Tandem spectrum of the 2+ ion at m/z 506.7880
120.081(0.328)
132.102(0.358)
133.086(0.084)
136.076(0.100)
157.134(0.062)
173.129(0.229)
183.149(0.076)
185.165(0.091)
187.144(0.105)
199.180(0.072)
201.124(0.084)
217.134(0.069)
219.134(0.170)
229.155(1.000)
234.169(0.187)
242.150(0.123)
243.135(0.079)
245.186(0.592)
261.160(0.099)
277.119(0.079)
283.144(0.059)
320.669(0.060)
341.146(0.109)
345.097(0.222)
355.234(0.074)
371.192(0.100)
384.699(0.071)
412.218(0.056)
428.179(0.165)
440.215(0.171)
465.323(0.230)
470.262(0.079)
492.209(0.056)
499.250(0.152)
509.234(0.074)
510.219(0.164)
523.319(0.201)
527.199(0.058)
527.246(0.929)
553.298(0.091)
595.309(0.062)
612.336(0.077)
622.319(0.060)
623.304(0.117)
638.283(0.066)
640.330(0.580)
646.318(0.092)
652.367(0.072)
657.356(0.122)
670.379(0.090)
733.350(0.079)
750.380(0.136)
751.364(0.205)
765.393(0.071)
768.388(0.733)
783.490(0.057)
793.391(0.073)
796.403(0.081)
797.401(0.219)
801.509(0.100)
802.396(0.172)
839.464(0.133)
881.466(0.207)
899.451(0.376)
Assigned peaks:
- y1, 132.102
- y2, 245.186
- b4, 428.179
- b5, 527.246
- b6, 640.330
- b7, 768.388
- b8, 881.466
- y3-H2O, 355.234
- b5-H2O, 509.234
- b5-NH3, 510.219
- b6-H2O, 622.319
- b6-NH3, 623.304
- b7-H2O, 750.380
- b7-NH3, 751.364
- a5, 499.250
- a6, 612.336
- internal PEN, 341.146
- internal PENV, 440.215
- internal PENVI, 553.298
Best hit: SPENVIQLL [firm]
Modifications: none; Matched intensity: 45%; Backbone bonds with an ion: 5 of 8; Protein match: Negative elongation factor C/D (NELFCD, Q8IXH7); Measured neutral mass: 1011.561 Da; Residues the ladder does not order: S1-N4

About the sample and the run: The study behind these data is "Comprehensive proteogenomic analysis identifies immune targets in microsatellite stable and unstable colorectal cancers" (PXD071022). Sample: Homo sapiens. The experiment did not involve protease digestion of the sample. Spectra were acquired on Orbitrap Ascend.